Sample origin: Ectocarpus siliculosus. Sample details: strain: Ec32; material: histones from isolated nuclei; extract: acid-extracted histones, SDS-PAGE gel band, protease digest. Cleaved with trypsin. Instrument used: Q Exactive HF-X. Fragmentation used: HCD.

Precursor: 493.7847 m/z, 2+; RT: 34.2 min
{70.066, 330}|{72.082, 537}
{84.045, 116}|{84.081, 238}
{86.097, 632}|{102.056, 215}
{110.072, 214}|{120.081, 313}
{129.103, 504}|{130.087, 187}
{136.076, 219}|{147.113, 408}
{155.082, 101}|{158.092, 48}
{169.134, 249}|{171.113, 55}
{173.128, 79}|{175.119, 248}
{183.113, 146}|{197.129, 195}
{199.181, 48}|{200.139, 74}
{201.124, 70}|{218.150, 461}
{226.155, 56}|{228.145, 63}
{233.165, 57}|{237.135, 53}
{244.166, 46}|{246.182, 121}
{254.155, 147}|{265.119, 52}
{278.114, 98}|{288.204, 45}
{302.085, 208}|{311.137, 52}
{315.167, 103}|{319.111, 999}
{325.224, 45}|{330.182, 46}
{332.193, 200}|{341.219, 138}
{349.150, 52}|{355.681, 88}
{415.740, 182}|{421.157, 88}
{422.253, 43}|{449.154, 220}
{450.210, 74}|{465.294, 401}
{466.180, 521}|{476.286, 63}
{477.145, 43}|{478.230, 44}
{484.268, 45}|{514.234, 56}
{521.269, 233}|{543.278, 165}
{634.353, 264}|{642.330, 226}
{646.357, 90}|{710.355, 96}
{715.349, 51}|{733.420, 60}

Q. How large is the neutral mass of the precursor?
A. Subtract 1.00728 from the m/z and multiply the result by 2: 985.555 Da.

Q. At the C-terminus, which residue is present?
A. That is arginine (R).

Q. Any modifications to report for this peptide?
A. None to report.

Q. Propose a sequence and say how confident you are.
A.
#1 VGPVISTASR: 0.99

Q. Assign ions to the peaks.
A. 70.066 is imm(P), 72.082 is imm(V), 86.097 is imm(L/I), 129.103 is a2, 158.092 is y1-NH3, 175.119 is y1, 226.155 is a3, 415.740 is y8 2+, 521.269 is y5, 634.353 is y6, 733.420 is y7

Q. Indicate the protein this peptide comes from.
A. methylmalonate-semialdehyde dehydrogenase (CoA acylating) (Esi_0032_0021, D7FX05), residues 332 to 341.

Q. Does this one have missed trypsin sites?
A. It has none.

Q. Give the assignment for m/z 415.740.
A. Peak m/z 415.740 -> y8 2+: the last 8 residues (PVISTASR), charge 2+.

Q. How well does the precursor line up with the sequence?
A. We calculate m/z 493.7851, so the error is -0.8 ppm.